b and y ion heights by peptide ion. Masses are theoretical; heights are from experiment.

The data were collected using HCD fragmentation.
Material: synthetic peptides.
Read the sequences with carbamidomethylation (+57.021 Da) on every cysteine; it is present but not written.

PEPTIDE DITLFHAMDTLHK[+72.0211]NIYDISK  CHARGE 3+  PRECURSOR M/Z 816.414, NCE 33
147.1128/61 "y1"
229.1183/52 "b2"
234.1448/49 "y2"
330.1660/100 "b3"
347.2289/26 "y3"
364.1923/7 "b6++"
443.2500/11 "b4"
462.2558/9 "y4"
595.3142/22 "y9++"
625.3192/23 "y5"
698.3399/13 "b12++"
702.3801/12 "y11++"
727.3774/14 "b6"
798.3979/30 "b13++"
798.4145/30 "b7"
825.4138/13 "y13++"
852.4462/25 "y7"
855.4194/24 "b14++"
860.9324/22 "y14++"
911.9614/10 "b15++"
929.4550/36 "b8"
929.4618/36 "y15++"
1002.9960/16 "y16++"
1044.4819/12 "b9"
1051.0066/29 "b17++"
1052.5623/30 "y8"
1110.0619/9 "y18++"
1189.6212/21 "y9"
1403.7529/10 "y11"
1649.8203/10 "y13"
1720.8574/11 "y14"
1822.9156/9 "b15"

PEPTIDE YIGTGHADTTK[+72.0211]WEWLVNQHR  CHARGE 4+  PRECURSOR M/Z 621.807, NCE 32
175.1190/64 "y1"
277.1547/27 "b2"
277.6433/2 "y4++"
312.1779/30 "y2"
327.1775/21 "y5++"
361.1894/11 "y8+++"
408.1878/2 "b8++"
423.2159/8 "y9+++"
440.2365/22 "y3"
476.7592/7 "y7++"
492.2453/5 "b5"
541.2805/3 "y8++"
554.2794/77 "y4"
634.3202/15 "y9++"
653.3478/100 "y5"
664.9940/4 "y15+++"
682.3303/3 "b17+++"
684.0012/12 "y16+++"
702.3331/4 "b12++"
717.6837/3 "y17+++"
725.0165/1 "b18+++"
736.6909/18 "y18+++"
766.4318/68 "y6"
766.8544/4 "b13++"
835.4259/50 "y12++"
928.4579/10 "y14++"
952.5112/65 "y7"
1081.5537/32 "y8"
1217.5797/2 "b11"
1267.6331/11 "y9"
1403.6591/6 "b12"
1532.7015/4 "b13"
1568.7969/1 "y11"

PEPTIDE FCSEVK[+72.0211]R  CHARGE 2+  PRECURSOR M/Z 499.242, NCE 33
175.1190/21 "y1"
302.1767/1 "y4++"
375.2350/8 "y2"
474.3035/15 "y3"
603.3461/16 "y4"
690.3781/100 "y5"

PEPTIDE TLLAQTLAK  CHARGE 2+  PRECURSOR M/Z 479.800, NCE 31
147.1128/100 "y1"
215.1390/67 "b2"
218.1499/9 "y2"
316.1923/1 "y6++"
328.2231/10 "b3"
331.2340/2 "y3"
399.2602/1 "b4"
429.2764/2 "y8++"
432.2816/15 "y4"
527.3188/4 "b5"
560.3402/7 "y5"
631.3774/43 "y6"
744.4614/72 "y7"
857.5455/4 "y8"

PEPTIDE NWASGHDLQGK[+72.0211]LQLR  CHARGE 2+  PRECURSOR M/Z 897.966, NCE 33
175.1190/28 "y1"
288.2030/10 "y2"
301.1295/58 "b2"
372.1666/39 "b3"
416.2616/20 "y3"
459.1987/5 "b4"
529.3456/22 "y4"
640.3595/28 "y10++"
653.2791/11 "b6"
668.8702/11 "y11++"
712.3862/23 "y12++"
729.4617/9 "y5"
747.9048/40 "y13++"
768.3060/22 "b7"
786.4832/73 "y6"
840.9445/13 "y14++"
881.3900/10 "b8"
914.5418/53 "y7"
1009.4486/10 "b9"
1027.6259/77 "y8"
1066.4701/3 "b10"
1142.6528/100 "y9"
1266.5862/6 "b11"
1279.7117/37 "y10"
1336.7332/45 "y11"
1379.6703/3 "b12"
1423.7653/78 "y12"
1494.8024/58 "y13"

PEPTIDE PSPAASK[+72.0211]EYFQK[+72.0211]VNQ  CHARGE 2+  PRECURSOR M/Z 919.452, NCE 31
147.0764/47 "y1"
185.0921/10 "b2"
261.1194/100 "y2"
282.1448/3 "b3"
353.1819/18 "b4"
356.1872/1 "b7++"
360.1878/10 "y3"
424.2191/19 "b5"
511.2511/10 "b6"
560.3038/9 "y4"
688.3624/3 "y5"
711.3672/14 "b7"
739.8618/1 "b12++"
835.4308/1 "y6"
840.4098/13 "b8"
1003.4731/7 "b9"
1127.5367/1 "y8"
1150.5415/2 "b10"
1278.6001/6 "b11"
1414.6849/1 "y10"
1478.7162/1 "b12"
1577.7845/1 "b13"

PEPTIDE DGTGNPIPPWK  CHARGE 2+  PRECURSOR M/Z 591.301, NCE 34
147.1128/9 "y1"
173.0557/17 "b2"
274.1034/4 "b3"
331.1248/1 "b4"
333.1921/5 "y2"
369.2209/3 "y6++"
426.2423/1 "y7++"
430.2449/13 "y3"
445.1678/2 "b5"
527.2977/100 "y4"
542.2205/2 "b6"
640.3817/2 "y5"
655.3046/2 "b7"
737.4344/17 "y6"
851.4774/4 "y7"
908.4988/5 "y8"
1035.4894/1 "b10"

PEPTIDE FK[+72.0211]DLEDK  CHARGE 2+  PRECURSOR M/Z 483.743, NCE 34
147.1128/60 "y1"
262.1397/71 "y2"
348.1918/21 "b2"
391.1823/23 "y3"
410.2083/7 "y6++"
463.2187/43 "b3"
504.2664/38 "y4"
576.3028/5 "b4"
619.2933/100 "y5"
705.3454/2 "b5"
819.4094/69 "y6"

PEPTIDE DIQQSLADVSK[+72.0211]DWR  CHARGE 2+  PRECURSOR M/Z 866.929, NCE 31
175.1190/50 "y1"
229.1183/52 "b2"
357.1768/42 "b3"
361.1983/100 "y2"
476.2252/11 "y3"
485.2354/28 "b4"
572.2675/16 "b5"
581.2986/1 "y9++"
676.3413/22 "y4"
756.3887/9 "b7"
763.3734/58 "y5"
862.4418/35 "y6"
970.4840/1 "b9"
977.4687/61 "y7"
1048.5059/94 "y8"
1161.5898/47 "y9"
1248.6219/60 "y10"
1376.6804/25 "y11"
1504.7390/1 "y12"

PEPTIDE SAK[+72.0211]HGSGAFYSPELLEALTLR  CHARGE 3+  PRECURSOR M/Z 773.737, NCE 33
175.1190/77 "y1"
288.2030/28 "y2"
359.1925/11 "b3"
389.2507/19 "y3"
496.2514/16 "b4"
502.3347/22 "y4"
573.3719/56 "y5"
577.8426/21 "y10++"
640.3049/12 "b6"
702.4145/100 "y6"
768.3635/49 "b8"
815.4985/72 "y7"
915.4319/70 "b9"
928.5826/59 "y8"
1057.6252/31 "y9"
1078.4952/31 "b10"
1154.6780/95 "y10"
1165.5272/32 "b11"
1241.7100/18 "y11"
1391.6227/10 "b13"